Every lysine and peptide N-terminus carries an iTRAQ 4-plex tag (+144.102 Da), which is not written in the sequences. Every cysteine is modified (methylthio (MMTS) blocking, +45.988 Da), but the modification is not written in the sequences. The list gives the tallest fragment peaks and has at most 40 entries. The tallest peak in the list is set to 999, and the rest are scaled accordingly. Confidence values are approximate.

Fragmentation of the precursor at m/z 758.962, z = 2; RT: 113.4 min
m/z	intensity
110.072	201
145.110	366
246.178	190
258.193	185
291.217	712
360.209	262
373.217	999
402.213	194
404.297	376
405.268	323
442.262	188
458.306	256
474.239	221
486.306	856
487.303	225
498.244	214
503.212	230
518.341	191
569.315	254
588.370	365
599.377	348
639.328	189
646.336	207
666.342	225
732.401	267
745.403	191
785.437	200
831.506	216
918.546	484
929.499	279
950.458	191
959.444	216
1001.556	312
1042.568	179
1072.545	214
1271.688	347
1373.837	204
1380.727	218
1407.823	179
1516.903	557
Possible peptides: {"LDIISNEAILK": "99%"}
Mods: only the fixed ones
Backbone bonds with an ion: 8 of 10
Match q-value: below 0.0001
Neutral mass: 1515.909 Da
Order not fixed by the main ion series: N6-E7, A8-I9
Peak assignments: 145.11 -> cleaved tag, 258.19 -> b1, 291.22 -> y1, 373.22 -> b2, 404.30 -> y2, 458.31 -> a3, 486.31 -> b3, 599.38 -> b4, 831.51 -> y6, 918.55 -> y7, 929.50 -> b7

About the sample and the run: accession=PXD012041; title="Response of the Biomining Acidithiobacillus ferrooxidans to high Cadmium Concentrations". Organism: Acidithiobacillus ferrooxidans ATCC 53993. Conditions of this sample: strain: ATCC 53993; material: cells; itraq mix: control (114), adapted to 100 mM CdSO4 (115), 60 min shock in 75 mM CdSO4 (116). Protease used: trypsin. Acquired on TripleTOF 5600.